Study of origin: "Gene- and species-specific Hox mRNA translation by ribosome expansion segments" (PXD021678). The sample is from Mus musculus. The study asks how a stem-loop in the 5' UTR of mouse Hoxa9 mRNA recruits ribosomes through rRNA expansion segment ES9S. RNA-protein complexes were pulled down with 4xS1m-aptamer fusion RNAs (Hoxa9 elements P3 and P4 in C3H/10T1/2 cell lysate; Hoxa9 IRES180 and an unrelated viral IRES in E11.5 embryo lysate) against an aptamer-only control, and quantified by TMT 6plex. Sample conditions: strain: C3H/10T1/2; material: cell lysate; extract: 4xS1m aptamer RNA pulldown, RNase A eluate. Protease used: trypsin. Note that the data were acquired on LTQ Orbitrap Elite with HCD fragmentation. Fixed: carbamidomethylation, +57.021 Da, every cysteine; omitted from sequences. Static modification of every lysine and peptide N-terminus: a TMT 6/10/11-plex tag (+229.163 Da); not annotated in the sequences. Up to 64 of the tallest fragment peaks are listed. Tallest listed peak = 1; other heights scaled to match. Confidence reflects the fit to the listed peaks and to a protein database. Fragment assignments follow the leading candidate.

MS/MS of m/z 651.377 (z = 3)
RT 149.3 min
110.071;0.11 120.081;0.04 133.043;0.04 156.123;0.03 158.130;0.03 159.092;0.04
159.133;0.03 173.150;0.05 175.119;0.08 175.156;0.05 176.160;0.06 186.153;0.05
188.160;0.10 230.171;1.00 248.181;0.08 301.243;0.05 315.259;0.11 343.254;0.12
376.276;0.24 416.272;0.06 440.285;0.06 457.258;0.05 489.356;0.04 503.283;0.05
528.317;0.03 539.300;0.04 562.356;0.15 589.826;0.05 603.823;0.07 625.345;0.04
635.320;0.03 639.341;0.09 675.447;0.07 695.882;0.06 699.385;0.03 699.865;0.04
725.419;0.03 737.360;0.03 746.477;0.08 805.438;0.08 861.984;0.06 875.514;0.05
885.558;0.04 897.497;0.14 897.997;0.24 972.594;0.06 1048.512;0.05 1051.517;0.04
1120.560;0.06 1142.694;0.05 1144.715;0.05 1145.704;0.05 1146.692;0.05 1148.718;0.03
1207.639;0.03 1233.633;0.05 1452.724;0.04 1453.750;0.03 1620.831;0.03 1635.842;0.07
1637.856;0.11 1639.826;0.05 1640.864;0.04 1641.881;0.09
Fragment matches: {"376.276": "y1", "562.356": "y2", "675.447": "y3", "746.477": "y4", "875.514": "y5", "725.419": "y8^2", "805.438": "y9^2", "343.254": "b1", "503.283": "b2", "539.300": "b5^2", "603.823": "b6^2", "639.341": "b7^2", "695.882": "b8^2", "315.259": "a1", "635.320": "a3", "133.043": "Imm-C(cam)", "159.092": "Imm-W", "230.171": "tag ion"}
Ranked matches:
1) ICCGKEALWK (99%)
Modifications: only the fixed ones
Elemental formula: C79[13C]12H149N18[15N]3O21S2
Calculated monoisotopic mass: 1951.0992 Da
Bond coverage: 7 of 9
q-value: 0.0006
Precursor neutral mass: 1951.109 Da